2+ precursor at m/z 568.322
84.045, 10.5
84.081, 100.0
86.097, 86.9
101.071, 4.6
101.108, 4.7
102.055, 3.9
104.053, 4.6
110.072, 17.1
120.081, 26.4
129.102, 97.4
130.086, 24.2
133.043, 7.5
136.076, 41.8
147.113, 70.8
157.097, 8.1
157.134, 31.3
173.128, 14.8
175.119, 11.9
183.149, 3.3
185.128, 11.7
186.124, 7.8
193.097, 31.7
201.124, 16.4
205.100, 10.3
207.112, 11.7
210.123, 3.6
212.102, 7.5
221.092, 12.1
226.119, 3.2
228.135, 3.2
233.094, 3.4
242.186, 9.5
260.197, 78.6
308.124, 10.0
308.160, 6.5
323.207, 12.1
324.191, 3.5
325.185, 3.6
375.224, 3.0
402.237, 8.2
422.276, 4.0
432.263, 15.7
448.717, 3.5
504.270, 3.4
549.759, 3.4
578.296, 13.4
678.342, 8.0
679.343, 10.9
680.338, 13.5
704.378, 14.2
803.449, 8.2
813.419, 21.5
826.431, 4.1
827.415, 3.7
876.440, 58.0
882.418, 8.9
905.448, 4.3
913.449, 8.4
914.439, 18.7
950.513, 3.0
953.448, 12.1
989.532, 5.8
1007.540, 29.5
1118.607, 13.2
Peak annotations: 147.113 (y1), 260.197 (y2), 375.224 (y3), 504.270 (y4), 704.378 (y6), 803.449 (y7), 402.237 (y7^2), 950.513 (y8), 1007.540 (y9), 186.124 (b2), 432.263 (b4), 876.440 (b8), 989.532 (b9), 129.102 (y1-18), 130.086 (y1-17), 242.186 (y2-18), 101.108 (a1), 173.128 (VT-28 internal), 201.124 (VT internal), 84.045 (E-18 immonium), 84.081 (K-17 immonium), 86.097 (L/I immonium), 102.055 (E immonium), 120.081 (F immonium)
Candidates:
1. KGFVTVEDIK [0.99]
Intensity explained: 63%
Protein: JmjC domain-containing protein (NEMVEDRAFT_v1g248390, A7T0R8)
Order not fixed by the main ion series: T5-V6

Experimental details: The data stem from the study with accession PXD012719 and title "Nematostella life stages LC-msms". In terms of species, the sample is from Nematostella vectensis. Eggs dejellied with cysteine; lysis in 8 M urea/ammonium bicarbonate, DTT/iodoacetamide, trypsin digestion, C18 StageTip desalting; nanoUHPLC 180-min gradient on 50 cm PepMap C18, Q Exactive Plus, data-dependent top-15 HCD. Protease: trypsin. Where isotope peaks gave a fragment's charge, it was converted to its singly charged m/z.